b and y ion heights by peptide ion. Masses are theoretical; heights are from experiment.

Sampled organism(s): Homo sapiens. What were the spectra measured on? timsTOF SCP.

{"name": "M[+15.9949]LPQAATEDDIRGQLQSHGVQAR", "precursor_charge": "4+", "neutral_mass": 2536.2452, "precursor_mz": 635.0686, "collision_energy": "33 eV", "mzs": [261.13, 334.19, 358.18, 374.21, 377.70, 473.28, 530.30, 557.28, 628.31, 667.36, 668.86, 725.41, 754.40, 782.92, 840.43, 882.45, 904.95, 955.48, 995.54, 1026.51, 1123.60], "intensities": [39, 65, 30, 31, 59, 34, 100, 32, 71, 67, 36, 71, 47, 43, 55, 47, 29, 47, 23, 19, 32], "ion": ["b2", "y6^2", "b3", "y3", "y7^2", "y4", "y5", "b5", "b6", "y6", "y12^2", "y13^2", "y7", "y14^2", "y15^2", "y8", "y16^2", "y17^2", "y9", "y19^2", "y10"]}

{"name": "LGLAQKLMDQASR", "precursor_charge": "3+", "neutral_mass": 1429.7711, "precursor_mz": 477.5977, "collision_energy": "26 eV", "mzs": [262.15, 333.19, 461.25, 474.75, 574.30, 576.27, 585.32, 611.39, 630.84, 659.35, 707.31, 724.47, 820.40, 948.49], "intensities": [54, 47, 74, 63, 24, 63, 25, 36, 24, 100, 49, 27, 38, 44], "ion": ["y2", "y3", "y4", "y8^2", "y10^2", "y5", "b11^2", "b6", "y11^2", "y12^2", "y6", "b7", "y7", "y8"]}

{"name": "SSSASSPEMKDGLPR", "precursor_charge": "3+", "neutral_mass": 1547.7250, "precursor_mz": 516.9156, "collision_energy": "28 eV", "mzs": [272.17, 408.72, 442.28, 521.77, 557.30, 565.29, 608.80, 644.32, 685.40, 687.84, 816.44, 945.48, 1042.54], "intensities": [54, 100, 81, 90, 30, 94, 83, 56, 61, 81, 22, 25, 43], "ion": ["y2", "y7^2", "y4", "y9^2", "y5", "y10^2", "y11^2", "y12^2", "y6", "y13^2", "y7", "y8", "y9"]}

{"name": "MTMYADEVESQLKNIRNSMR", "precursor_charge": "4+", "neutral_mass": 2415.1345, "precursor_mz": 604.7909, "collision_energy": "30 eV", "mzs": [233.10, 393.19, 507.23, 509.78, 566.32, 598.24, 673.87, 713.26, 738.39, 787.93, 852.45, 909.96, 945.48], "intensities": [65, 18, 32, 69, 100, 14, 49, 32, 97, 40, 65, 42, 69], "ion": ["b2", "y3", "y4", "y8^2", "y9^2", "b5", "y11^2", "b6", "y12^2", "y13^2", "y14^2", "y15^2", "y16^2"]}